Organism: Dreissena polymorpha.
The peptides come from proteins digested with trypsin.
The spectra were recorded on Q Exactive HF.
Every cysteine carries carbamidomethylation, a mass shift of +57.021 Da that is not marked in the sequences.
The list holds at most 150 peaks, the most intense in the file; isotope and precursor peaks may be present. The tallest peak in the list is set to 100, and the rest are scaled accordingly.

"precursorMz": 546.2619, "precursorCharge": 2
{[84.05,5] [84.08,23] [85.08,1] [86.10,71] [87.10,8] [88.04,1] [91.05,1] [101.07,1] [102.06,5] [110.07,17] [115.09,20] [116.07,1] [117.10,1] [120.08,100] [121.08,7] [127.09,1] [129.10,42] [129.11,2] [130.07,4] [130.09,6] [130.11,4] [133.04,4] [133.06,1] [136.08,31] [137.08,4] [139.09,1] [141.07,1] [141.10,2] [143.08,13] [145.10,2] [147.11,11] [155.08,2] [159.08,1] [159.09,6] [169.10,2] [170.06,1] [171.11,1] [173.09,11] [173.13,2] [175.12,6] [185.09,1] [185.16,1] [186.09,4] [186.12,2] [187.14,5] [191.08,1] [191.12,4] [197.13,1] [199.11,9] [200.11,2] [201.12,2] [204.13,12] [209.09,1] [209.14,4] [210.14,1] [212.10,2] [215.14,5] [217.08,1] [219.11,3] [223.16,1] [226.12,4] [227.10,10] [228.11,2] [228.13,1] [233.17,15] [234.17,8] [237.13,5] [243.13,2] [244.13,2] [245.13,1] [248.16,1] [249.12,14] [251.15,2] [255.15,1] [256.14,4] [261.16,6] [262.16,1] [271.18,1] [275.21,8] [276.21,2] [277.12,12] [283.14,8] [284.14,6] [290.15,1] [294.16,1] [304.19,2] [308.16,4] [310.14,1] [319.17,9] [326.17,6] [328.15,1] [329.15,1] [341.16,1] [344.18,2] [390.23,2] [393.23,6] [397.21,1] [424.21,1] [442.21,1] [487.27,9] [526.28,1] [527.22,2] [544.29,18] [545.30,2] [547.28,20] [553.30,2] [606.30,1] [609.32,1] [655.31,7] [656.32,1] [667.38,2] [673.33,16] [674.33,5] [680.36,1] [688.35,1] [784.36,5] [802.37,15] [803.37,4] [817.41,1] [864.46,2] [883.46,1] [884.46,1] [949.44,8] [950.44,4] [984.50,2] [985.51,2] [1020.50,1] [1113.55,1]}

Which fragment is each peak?
147.11 = y1 +K; 204.13 = y2 +G; 487.27 = y4 +PW; 544.29 = y5 +G; 673.33 = y6 +E; 802.37 = y7 +E; 949.44 = y8 +F; 143.08 = b2 +AA; 290.15 = b3 +F; 129.10 = y1-H2O; 130.09 = y1-NH3; 186.12 = y2-H2O; 784.36 = y7-H2O; 115.09 = a2; 341.16 = int. GPW; 84.05 = E-H2O immonium; 84.08 = K-NH3 immonium; 102.06 = E immonium; 120.08 = F immonium; 159.09 = W immonium; 85.08 = K-NH3 immonium+i; 121.08 = F immonium+i; 545.30 = y5+i; 674.33 = y6+i; 803.37 = y7+i

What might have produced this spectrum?
AAFEEGPWGK (confidence 0.99)

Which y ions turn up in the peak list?
y1, y2, y4, y5, y6, y7 and y8.

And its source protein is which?
formyltetrahydrofolate dehydrogenase (DPMN_000340, A0A9D4RPE9), residues 747 to 756.